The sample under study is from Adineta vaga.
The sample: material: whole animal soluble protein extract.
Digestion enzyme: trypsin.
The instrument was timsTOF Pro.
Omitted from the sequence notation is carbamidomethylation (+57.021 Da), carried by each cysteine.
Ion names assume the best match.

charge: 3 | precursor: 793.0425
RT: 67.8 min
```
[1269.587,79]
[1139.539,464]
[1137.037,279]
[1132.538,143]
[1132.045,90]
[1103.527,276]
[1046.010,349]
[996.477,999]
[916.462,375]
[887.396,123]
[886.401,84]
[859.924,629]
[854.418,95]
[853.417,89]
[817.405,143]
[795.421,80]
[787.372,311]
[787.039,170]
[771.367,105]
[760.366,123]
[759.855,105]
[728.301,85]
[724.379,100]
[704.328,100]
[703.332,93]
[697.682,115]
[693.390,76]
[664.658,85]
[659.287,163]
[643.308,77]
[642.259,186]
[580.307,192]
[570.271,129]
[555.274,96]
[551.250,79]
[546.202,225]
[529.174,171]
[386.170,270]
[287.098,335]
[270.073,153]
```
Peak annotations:
| m/z | ion |
|---|---|
| 270.073 | b3-NH3 |
| 287.098 | b3 |
| 386.170 | b4 |
| 529.174 | b5-NH3 |
| 546.202 | b5 |
| 555.274 | b10++ |
| 570.271 | y10++ |
| 642.259 | b6-NH3 |
| 643.308 | y5 |
| 659.287 | b6 |
| 697.682 | y18+++ |
| 703.332 | y12++ |
| 728.301 | b7-H2O |
| 759.855 | y13++ |
| 771.367 | y6 |
| 787.039 | p-H2O+++ |
| 787.372 | p-NH3+++ |
| 859.924 | y15++ |
| 886.401 | y7 |
| 916.462 | y16++ |
| 996.477 | y17++ |
| 1046.010 | y18++ |
| 1103.527 | y19++ |
| 1132.045 | y20++ |
| 1132.538 | y20++ iso1 |
| 1139.539 | y10 |
Ranking:
1. NGDVCISILHEPGVDQFGYEK (0.99)
PTMs: only the fixed ones | Calculated monoisotopic mass: 2376.1056 Da | Mass error: +0.0 ppm | Explained intensity: 79% | Bond coverage: 13 of 20 | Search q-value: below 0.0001 | Stretches of unproven order: S7-I8, P12-V14, F17-K21